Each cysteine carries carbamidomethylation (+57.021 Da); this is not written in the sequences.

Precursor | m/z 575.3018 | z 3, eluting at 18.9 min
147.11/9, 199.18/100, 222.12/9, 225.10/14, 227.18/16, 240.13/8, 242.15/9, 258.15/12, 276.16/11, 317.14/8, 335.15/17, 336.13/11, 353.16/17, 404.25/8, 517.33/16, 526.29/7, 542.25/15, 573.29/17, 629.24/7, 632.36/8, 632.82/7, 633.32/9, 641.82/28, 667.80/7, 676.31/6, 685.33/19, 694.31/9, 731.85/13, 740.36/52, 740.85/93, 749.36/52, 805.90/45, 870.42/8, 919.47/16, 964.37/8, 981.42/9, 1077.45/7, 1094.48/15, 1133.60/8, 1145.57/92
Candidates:
  LIQSHPESAEDLKEK (99%)
Modified residues: none | Monoisotopic mass: 1722.8788 Da | Precursor error: +2.7 ppm | Cleavages seen: 11 of 14 | Protein match: Spectrin alpha chain, non-erythrocytic 1 (Sptan1, P16546) | Stretches of unproven order: P6-E7, S8-E10
Fragment assignments:
147.11/9 "y1", 199.18/100 "a2", 222.12/9 "n/a", 225.10/14 "int. SH", 227.18/16 "b2", 240.13/8 "n/a", 242.15/9 "int. IQ", 258.15/12 "y2-H2O", 276.16/11 "y2", 317.14/8 "n/a", 335.15/17 "int. QSH-H2O", 336.13/11 "n/a", 353.16/17 "int. QSH", 404.25/8 "y3", 517.33/16 "y4", 526.29/7 "n/a", 542.25/15 "n/a", 573.29/17 "y10²⁺", 629.24/7 "int. PESAED", 632.36/8 "y5", 632.82/7 "y11-H2O²⁺", 633.32/9 "y11-H2O²⁺ iso1", 641.82/28 "y11²⁺", 667.80/7 "n/a", 676.31/6 "n/a", 685.33/19 "y12²⁺", 694.31/9 "n/a", 731.85/13 "n/a", 740.36/52 "y13-H2O²⁺", 740.85/93 "y13-NH3²⁺", 749.36/52 "y13²⁺", 805.90/45 "y14²⁺", 870.42/8 "n/a", 919.47/16 "y8", 964.37/8 "n/a", 981.42/9 "n/a", 1077.45/7 "n/a", 1094.48/15 "n/a", 1133.60/8 "n/a", 1145.57/92 "y10"

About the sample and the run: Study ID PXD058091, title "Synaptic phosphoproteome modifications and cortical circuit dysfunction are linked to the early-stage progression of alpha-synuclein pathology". The sample analysed here came from Mus musculus. Cortex homogenized in ammonium bicarbonate with inhibitors, acetone precipitated, reduced/alkylated (iodoethanol), barocycler trypsin digestion, C18 desalting, PolyMAC phosphopeptide enrichment; nanoLC C18 160-min gradient, Orbitrap Fusion Lumos DDA HCD. Conditions of this sample: strain: C57; material: sensorimotor cortex homogenate; treatment: alpha-synuclein preformed fibrils; time: 3 months post-injection; extract: phosphopeptide enrichment (PolyMAC). Digestion was done with trypsin. For these measurements the instrument was Orbitrap Fusion Lumos and fragmentation was done by HCD.